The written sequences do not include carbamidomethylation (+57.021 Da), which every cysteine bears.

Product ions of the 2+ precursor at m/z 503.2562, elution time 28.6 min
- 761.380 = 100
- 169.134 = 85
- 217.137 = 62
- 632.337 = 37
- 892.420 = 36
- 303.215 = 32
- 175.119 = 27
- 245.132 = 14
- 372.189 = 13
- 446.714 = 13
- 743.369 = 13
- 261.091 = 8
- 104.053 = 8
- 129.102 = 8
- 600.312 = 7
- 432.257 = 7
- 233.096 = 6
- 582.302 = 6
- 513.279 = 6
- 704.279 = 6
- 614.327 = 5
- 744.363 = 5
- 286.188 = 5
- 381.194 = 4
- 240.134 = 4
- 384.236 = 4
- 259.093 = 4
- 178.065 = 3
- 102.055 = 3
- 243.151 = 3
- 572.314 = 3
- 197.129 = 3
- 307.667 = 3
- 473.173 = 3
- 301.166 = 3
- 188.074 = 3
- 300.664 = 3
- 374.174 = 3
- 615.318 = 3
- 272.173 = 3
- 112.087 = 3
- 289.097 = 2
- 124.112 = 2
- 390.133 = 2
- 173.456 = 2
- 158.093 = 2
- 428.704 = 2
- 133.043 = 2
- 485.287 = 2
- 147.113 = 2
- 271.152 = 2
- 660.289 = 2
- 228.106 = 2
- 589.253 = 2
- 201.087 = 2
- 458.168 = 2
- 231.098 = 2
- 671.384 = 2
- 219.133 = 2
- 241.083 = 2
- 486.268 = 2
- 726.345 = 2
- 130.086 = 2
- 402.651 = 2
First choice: LMEEAEKR
Confidence: confident, 99%
Mods: none | Chemical formula: C41H72N12O15S | Calculated mass: 1004.4961 Da | Precursor error: +1.8 ppm | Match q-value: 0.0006 | Precursor neutral mass: 1004.498 Da
Peak annotations: 761.380: y6+, 217.137: a2+, 632.337: y5+, 892.420: y7+, 303.215: y2+, 175.119: y1+, 245.132: b2+, 372.189: y6-H2O++, 446.714: y7++, 743.369: y6-H2O+, 261.091: int(ME), 104.053: immonium M, 432.257: y3+, 233.096: int(ME-CO), 614.327: y5-H2O+, 286.188: y2-NH3+, 381.194: y6++, 259.093: int(EE), 102.055: immonium E, 307.667: y5-H2O++, 374.174: b3+, 112.087: immonium R-NH3, 390.133: int(MEE), 158.093: y1-NH3+, 485.287: y4-H2O+, 201.087: int(EA), 231.098: int(EE-CO), 241.083: int(EE-H2O), 486.268: y4-NH3+

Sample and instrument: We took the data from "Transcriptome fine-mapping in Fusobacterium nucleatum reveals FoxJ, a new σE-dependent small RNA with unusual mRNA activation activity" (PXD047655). Sample from Fusobacterium nucleatum subsp. nucleatum ATCC 23726. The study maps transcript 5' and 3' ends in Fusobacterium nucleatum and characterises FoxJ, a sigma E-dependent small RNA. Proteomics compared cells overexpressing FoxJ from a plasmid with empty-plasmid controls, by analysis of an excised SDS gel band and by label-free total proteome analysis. The sample: strain: ATCC 23726; material: cells; genome: NZ_CP028109.1. Digested with trypsin. The instrument was Orbitrap Fusion, and the fragmentation method was HCD.